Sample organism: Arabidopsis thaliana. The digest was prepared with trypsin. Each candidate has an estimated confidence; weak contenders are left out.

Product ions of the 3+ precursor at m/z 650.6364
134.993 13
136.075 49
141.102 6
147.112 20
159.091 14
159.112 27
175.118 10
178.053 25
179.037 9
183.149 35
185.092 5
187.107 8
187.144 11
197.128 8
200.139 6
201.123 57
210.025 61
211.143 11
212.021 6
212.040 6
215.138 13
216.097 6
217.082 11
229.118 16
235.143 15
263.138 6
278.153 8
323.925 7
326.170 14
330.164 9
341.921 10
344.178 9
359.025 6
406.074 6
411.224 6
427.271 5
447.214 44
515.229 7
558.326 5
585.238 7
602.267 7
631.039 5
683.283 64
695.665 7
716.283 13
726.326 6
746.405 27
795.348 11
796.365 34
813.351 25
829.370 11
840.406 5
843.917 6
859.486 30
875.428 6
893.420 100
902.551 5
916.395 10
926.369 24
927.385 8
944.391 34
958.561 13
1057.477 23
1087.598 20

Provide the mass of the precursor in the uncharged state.
(m/z − 1.00728) × 3 = 1948.887 Da.

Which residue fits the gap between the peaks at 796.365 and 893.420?
The gap is 97.055, which matches proline (P), residue mass 97.053.

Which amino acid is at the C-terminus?
Lysine, written K.

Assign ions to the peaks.
y1	147.112
int IP-CO	183.149
a2	201.123
int IP	211.143
b2	229.118
y2	278.153
b4-H2O	411.224
y8^2	447.214
int PLGSC(cam)	515.229
y6	683.283
b6	726.326
b7-H2O	795.348
y7	796.365
b7	813.351
y8	893.420
a8	916.395
b8	944.391
b9	1057.477

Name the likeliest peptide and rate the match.
DLSLC(cam)HSMIPLGSC(cam)TMK
How sure: firm

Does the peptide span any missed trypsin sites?
None.

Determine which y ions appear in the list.
y1, y2, y6, y7 and y8.

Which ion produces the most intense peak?
The signal at m/z 893.420 is annotated y8: the last 8 residues (PLGSCTMK), charge 1+.